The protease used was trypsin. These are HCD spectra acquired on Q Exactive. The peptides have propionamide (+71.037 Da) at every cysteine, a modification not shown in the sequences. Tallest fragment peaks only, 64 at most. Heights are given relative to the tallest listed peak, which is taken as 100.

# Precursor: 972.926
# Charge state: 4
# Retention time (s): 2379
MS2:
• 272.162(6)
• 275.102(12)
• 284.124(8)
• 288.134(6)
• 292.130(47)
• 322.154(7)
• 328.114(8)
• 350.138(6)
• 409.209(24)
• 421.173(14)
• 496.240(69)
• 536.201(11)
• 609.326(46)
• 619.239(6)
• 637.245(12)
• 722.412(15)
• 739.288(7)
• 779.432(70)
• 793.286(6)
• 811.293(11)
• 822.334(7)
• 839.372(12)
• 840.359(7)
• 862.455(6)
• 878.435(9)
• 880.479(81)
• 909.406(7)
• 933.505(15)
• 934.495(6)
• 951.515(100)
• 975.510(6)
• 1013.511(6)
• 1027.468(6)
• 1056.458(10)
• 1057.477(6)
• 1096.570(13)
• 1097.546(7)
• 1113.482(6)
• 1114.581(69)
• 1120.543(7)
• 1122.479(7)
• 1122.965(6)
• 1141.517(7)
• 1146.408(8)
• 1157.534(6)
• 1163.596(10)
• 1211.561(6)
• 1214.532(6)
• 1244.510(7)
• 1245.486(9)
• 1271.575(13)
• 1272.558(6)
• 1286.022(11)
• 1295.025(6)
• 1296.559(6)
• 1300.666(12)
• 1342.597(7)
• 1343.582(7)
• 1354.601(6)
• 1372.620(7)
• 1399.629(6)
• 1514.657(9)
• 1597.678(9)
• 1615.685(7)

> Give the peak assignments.
| m/z | ion |
|---|---|
| 409.209 | y3 |
| 496.240 | y4 |
| 609.326 | y5 |
| 722.412 | y6 |
| 779.432 | y7 |
| 880.479 | y8 |
| 951.515 | y9 |
| 1114.581 | y10 |
| 1300.666 | y11 |
| 292.130 | b2 |
| 421.173 | b3 |
| 536.201 | b4 |
| 637.245 | b5 |
| 811.293 | b6 |
| 1146.408 | b9 |
| 1244.510 | b22^2 |
| 1295.025 | b23^2 |
| 933.505 | y9-H2O |
| 934.495 | y9-NH3 |
| 1096.570 | y10-H2O |
| 1097.546 | y10-NH3 |
| 275.102 | b2-NH3 |
| 619.239 | b5-H2O |
| 793.286 | b6-H2O |
| 1286.022 | b23-H2O^2 |
| 272.162 | int. TGI |
| 288.134 | int. TW |
| 350.138 | int. SFD |

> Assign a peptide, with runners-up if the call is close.
YQEDTCYGDAGSAFAVHDLEEDTWYATGILSFDK - 0.99

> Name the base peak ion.
Identity of m/z 951.515: y9 - the last 9 residues (ATGILSFDK), charge 1+.

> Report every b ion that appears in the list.
b2, b3, b4, b5, b6, b9, b22 and b23.